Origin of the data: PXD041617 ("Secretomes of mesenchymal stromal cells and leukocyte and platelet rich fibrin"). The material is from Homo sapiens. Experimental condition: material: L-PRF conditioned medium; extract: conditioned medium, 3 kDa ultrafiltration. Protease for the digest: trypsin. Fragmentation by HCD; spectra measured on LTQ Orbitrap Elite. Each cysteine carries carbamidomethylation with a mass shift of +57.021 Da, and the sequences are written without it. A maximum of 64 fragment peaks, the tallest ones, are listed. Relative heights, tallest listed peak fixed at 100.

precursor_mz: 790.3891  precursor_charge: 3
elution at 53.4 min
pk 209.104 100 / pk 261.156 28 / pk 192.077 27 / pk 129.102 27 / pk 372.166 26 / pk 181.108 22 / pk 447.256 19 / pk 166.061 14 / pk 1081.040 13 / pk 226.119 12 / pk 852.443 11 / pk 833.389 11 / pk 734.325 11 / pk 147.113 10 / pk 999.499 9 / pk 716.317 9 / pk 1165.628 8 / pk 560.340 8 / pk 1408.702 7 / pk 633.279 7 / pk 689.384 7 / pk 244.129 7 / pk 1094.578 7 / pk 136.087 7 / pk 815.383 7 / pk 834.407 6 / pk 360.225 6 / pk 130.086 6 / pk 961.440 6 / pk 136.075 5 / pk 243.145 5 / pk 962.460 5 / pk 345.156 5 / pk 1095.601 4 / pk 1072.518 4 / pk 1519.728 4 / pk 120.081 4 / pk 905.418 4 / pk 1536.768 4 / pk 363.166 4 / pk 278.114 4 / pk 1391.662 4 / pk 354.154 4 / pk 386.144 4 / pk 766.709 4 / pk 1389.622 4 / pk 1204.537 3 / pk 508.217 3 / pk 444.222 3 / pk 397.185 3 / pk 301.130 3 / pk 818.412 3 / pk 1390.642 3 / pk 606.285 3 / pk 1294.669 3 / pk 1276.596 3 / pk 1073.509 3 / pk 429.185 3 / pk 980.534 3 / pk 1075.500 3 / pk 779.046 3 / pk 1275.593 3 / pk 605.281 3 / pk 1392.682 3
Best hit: AHYGGFTVQNEANKYQ[+0.9840]ISVNK (prob. 99%)
Modifications: deamidation on Q16 | Calculated monoisotopic mass: 2368.1448 Da | Error: +0.3 ppm | Bond coverage: 19 of 20 | From protein: Fibrinogen beta chain (FGB, P02675) | Protein's organism: Homo sapiens | Measured neutral mass: 2368.145 Da
Assigned peaks: b2 209.104; y2 261.156; y1-18 129.102; b3 372.166; a2 181.108; y4 447.256; y19(2+) 1081.040; y7 852.443; b8 833.389; b7 734.325; y1 147.113; y18(2+) 999.499; b7-18 716.317; y10 1165.628; y5 560.340; y12 1408.702; b6 633.279; y6 689.384; y2-17 244.129; y9 1094.578; b8-18 815.383; y3 360.225; y1-17 130.086; b9 961.440; Y immonium 136.075; y2-18 243.145; y17-17(2+) 962.460; y19-17(2+) 1072.518; y13-17 1519.728; F immonium 120.081; b16(2+) 905.418; y13 1536.768; int. GGFT 363.166; int. YGG 278.114; y12-17 1391.662; b3-18 354.154; y20(3+) 766.709; b13 1389.622; b11 1204.537; int. HY 301.130; y14(2+) 818.412; y11 1294.669; b12 13C 1276.596; b4 429.185; y8 980.534; b10 1075.500; b12 1275.593; a6 605.281